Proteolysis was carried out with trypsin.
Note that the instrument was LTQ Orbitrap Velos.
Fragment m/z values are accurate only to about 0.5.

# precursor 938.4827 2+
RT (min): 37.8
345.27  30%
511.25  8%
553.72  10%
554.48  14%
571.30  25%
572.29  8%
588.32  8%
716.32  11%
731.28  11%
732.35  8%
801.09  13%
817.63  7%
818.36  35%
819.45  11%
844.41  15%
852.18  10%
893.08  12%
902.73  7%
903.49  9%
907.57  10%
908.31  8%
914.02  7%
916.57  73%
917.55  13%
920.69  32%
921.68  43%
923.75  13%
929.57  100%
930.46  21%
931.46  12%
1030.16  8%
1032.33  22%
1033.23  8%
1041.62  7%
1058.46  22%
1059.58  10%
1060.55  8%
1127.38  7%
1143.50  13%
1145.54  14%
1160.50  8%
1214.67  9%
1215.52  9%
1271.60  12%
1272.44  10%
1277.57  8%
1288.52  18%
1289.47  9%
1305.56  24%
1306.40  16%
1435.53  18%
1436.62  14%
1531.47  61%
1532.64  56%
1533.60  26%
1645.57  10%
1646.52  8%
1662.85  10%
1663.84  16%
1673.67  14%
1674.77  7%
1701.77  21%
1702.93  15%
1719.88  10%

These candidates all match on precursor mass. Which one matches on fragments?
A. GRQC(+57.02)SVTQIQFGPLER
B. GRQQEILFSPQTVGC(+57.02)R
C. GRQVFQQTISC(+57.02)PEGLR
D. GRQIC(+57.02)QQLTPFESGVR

Choose C, GRQVFQQTISC(+57.02)PEGLR.

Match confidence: confident
Fragment assignments: 345.27 = y3+, 571.30 = y5+ or b5-NH3+, 588.32 = b5+, 716.32 = b6+, 731.28 = y6+, 818.36 = y7+, 819.45 = y7+ 13C, 844.41 = b7+, 929.57 = precursor-H2O++, 1032.33 = y9+, 1033.23 = y9+ 13C, 1041.62 = b9-NH3+, 1058.46 = b9+, 1059.58 = b9+ 13C, 1127.38 = b10-H2O+, 1143.50 = y10-NH3+, 1145.54 = b10+, 1160.50 = y10+, 1271.60 = y11-NH3+, 1272.44 = y11-NH3+ 13C, 1277.57 = a11+, 1288.52 = y11+, 1289.47 = y11+ 13C, 1305.56 = b11+, 1306.40 = b11+ 13C, 1435.53 = y12+, 1436.62 = y12+ 13C, 1531.47 = b13+, 1532.64 = b13+ 13C, 1662.85 = y14+, 1701.77 = b15+, 1702.93 = b15+ 13C